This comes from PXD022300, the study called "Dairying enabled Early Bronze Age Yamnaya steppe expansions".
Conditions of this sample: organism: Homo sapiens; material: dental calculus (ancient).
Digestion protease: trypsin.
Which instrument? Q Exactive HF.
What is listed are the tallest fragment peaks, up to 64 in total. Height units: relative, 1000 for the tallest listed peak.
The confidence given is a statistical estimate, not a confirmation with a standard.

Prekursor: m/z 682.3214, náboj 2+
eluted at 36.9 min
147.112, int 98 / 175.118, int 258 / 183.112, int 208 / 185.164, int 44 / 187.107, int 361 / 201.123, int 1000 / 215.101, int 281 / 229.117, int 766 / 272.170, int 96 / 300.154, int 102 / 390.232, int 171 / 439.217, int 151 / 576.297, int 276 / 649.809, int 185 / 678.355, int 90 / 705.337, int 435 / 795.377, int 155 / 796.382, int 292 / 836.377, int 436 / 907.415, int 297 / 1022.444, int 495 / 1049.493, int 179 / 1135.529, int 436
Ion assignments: y1 (147.112), y4 (390.232), y6 (576.297), y7 (705.337), y8 (836.377), y9 (907.415), y10 (1022.444), y11 (1135.529), b2 (229.117), b4-H2O (439.217), a2 (201.123), int(LDA) (300.154)
ID: EVLDAMEADSGVK
Assignment confidence: confident
Chemical formula: C56H94N14O23S
Mass error: -4.0 ppm
Share of listed intensity explained: 68%
Bond coverage: 8 of 12
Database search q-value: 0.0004
Residues the ladder does not order: E1-V2, A8-D9, S10-V12